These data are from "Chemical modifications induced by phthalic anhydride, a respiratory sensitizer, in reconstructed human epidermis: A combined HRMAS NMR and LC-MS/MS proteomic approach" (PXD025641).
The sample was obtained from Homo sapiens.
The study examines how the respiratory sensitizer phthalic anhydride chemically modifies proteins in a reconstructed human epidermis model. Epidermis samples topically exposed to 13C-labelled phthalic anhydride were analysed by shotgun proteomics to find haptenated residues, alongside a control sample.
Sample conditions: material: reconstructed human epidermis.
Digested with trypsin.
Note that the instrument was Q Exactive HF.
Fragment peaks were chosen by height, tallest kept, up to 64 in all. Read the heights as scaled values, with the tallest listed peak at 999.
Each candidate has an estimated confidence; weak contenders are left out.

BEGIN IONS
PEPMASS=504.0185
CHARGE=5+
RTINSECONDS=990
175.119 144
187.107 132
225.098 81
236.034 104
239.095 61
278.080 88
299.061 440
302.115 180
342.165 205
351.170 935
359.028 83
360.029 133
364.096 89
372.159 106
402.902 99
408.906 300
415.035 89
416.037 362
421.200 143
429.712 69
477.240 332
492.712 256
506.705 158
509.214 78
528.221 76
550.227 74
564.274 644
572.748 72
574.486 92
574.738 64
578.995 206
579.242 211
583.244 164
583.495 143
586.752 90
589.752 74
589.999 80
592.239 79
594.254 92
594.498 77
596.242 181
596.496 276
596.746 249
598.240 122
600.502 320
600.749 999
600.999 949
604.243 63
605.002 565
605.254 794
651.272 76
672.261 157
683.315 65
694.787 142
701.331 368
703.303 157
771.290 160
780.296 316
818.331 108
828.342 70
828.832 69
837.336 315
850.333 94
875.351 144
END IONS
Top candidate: VSQDRDSEGHSEDSER[Deamidated]HSGSASR
P(correct): 40%
Interpreted peaks: 175.12 (y1), 477.24 (y5), 564.27 (y6), 429.71 (y8^2), 703.30 (y13^2), 187.11 (b2), 701.33 (b6), 351.17 (b6^2), 421.20 (y8-NH3^2), 586.75 (y11-NH3^2), 651.27 (y12-NH3^2), 694.79 (y13-NH3^2), 683.32 (b6-H2O), 342.17 (b6-H2O^2)